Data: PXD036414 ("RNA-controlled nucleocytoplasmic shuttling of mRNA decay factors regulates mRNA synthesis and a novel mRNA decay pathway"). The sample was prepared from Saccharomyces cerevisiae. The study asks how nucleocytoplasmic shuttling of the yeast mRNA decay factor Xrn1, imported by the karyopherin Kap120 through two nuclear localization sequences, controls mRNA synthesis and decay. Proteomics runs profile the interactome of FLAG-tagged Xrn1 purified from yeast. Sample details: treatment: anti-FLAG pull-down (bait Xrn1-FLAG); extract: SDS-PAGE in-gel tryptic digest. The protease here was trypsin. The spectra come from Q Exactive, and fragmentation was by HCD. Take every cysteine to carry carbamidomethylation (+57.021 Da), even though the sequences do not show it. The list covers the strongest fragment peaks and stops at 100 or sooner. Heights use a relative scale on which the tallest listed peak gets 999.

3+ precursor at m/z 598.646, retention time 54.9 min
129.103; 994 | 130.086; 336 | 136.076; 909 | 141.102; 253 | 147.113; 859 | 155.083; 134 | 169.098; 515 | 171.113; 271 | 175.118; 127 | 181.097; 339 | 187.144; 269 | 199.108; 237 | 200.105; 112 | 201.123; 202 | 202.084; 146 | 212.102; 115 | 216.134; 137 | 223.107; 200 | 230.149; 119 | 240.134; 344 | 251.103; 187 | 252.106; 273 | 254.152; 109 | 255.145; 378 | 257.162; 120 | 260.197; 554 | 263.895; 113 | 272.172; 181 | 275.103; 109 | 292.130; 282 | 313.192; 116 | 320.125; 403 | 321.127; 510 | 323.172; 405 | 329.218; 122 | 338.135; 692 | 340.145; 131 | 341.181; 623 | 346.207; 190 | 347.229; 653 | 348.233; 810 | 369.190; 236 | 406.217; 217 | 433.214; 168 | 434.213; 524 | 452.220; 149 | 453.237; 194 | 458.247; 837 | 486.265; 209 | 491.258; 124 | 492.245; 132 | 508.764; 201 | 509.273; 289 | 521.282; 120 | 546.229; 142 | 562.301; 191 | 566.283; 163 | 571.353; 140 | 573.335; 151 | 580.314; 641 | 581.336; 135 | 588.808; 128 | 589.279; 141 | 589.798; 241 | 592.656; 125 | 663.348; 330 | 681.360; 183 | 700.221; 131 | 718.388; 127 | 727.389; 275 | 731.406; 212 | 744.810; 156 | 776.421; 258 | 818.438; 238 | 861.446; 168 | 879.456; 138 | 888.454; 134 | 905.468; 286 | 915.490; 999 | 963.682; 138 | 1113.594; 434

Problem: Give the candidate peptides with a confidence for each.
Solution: PAATPAATPTPSSASPNKK
Reliability: 90%

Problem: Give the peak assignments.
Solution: y1-H2O at 129.10; y1-NH3 at 130.09; a2 at 141.10; y1 at 147.11; b2 at 169.10; b3 at 240.13; b4-H2O at 323.17; b4 at 341.18; y9++ at 458.25; b6-H2O at 491.26; y10++ at 508.76; b6 at 509.27; b7-H2O at 562.30; y5 at 573.34; b7 at 580.31; precursor-H2O+++ at 592.66; b8-H2O at 663.35; b8 at 681.36; y15-H2O++ at 718.39; y15++ at 727.39; y7 at 731.41; y8 at 818.44; b10-H2O at 861.45; b10 at 879.46; y9 at 915.49; y11 at 1113.59

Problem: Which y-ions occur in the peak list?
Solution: y1, y5, y7, y8, y9, y10, y11 and y15.